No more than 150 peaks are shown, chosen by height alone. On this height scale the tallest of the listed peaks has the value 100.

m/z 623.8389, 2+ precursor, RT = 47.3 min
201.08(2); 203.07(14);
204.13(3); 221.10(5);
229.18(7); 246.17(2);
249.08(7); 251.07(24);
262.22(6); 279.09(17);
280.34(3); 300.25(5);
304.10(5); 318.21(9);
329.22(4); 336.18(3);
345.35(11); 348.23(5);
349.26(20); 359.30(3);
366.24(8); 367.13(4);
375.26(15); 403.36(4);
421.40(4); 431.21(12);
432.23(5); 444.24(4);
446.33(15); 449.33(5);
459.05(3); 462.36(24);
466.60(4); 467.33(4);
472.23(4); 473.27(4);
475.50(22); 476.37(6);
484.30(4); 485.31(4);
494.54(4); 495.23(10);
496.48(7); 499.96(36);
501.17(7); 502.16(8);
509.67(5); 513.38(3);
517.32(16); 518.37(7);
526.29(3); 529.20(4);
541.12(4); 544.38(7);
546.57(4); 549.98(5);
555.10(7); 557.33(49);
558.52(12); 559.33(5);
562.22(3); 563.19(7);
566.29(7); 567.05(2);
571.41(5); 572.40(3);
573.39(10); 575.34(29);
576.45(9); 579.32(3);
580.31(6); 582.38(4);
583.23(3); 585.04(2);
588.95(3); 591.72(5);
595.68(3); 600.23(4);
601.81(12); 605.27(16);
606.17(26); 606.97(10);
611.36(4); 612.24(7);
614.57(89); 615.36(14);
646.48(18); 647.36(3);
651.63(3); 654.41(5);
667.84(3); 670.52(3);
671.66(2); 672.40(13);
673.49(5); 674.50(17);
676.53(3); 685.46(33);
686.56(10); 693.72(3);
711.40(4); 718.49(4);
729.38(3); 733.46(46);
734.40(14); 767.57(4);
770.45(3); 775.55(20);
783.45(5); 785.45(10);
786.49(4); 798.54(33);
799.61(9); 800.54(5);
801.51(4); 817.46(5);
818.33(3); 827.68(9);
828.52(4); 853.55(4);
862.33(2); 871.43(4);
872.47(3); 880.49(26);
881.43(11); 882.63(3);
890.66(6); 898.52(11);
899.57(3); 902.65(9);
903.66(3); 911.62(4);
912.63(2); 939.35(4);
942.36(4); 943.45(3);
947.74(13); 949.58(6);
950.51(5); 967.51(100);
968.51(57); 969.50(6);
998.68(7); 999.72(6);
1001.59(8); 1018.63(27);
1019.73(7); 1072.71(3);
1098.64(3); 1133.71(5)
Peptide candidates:
#1 IDAGDTVLLSSR: 99%
PTMs: none
Elemental formula: C52H91N15O20
Calculated mass: 1245.6565 Da
Error: +5.4 ppm
From protein: Ribonuclease J (rnj, A0A4Q0T750)
Precursor neutral mass: 1245.663 Da
Stretches of unproven order: none
Fragment annotation:
229.18 → b2+
262.22 → y2+
300.25 → b3+
329.22 → a4+
349.26 → y3+
462.36 → y4+
472.23 → b5+
573.39 → b6+
575.34 → y5+
576.45 → y5+ iso1
614.57 → p-H2O++
654.41 → b7-H2O+
672.40 → b7+
673.49 → b7+ iso1
674.50 → y6+
775.55 → y7+
785.45 → b8+
786.49 → b8+ iso1
880.49 → b9-H2O+
881.43 → b9-H2O+ iso1
890.66 → y8+
898.52 → b9+
899.57 → b9+ iso1
967.51 → b10-H2O+
968.51 → b10-H2O+ iso1
1001.59 → y10-NH3+
1018.63 → y10+
1019.73 → y10+ iso1
1072.71 → b11+
1133.71 → y11+

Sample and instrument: The sample was prepared from Granulicella sp. The peptides come from proteins digested with trypsin. Tandem mass spectra were obtained on LTQ Orbitrap Velos by means of CID fragmentation. Expect fragment mass errors of up to 0.5 m/z.